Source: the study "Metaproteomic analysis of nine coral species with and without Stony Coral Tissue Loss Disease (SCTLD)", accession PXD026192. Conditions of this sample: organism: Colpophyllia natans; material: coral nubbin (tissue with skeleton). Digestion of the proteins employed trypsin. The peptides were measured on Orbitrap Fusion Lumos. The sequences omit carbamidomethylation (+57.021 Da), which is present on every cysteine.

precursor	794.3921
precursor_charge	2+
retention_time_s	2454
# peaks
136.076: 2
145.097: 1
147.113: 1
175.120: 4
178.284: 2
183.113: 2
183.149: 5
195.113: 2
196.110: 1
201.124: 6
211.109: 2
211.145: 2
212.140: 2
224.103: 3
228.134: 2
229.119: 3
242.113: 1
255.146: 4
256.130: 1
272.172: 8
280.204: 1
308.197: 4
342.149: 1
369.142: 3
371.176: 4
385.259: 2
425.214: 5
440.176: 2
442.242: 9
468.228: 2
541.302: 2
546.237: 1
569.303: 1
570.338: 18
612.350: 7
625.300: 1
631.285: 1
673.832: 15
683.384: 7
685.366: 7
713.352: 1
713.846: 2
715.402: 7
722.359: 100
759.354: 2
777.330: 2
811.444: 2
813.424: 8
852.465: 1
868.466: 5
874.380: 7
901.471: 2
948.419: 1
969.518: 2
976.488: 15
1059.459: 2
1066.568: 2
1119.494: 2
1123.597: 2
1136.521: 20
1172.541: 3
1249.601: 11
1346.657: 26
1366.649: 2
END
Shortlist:
1. GSPPLCYQDGQLPR | confident
Calculated mass: 1586.7511 Da | Precursor mass error: +11.7 ppm | Share of listed intensity explained: 73% | Backbone bonds with an ion: 11 of 13 | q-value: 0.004 | Peptide ends: one end was not made by the enzyme | Order not fixed by the main ion series: G1-S2, G10-Q11
What each peak is: 175.12 (y1) | 272.17 (y2) | 385.26 (y3) | 570.34 (y5) | 685.37 (y6) | 813.42 (y7) | 976.49 (y8) | 1136.52 (y9) | 1249.60 (y10) | 625.30 (y10(2+)) | 1346.66 (y11) | 673.83 (y11(2+)) | 722.36 (y12(2+)) | 242.11 (b3) | 255.15 (y2-17) | 1119.49 (y9-17) | 713.35 (y12-18(2+)) | 713.85 (y12-17(2+)) | 224.10 (b3-18) | 183.15 (internal-PL-28) | 195.11 (internal-PP) | 211.15 (internal-PL) | 308.20 (internal-PPL) | 371.18 (internal-PLC) | 468.23 (internal-PPLC) | 759.35 (internal-PPLCYQ) | 777.33 (internal-PLCYQD) | 136.08 (imm(Y))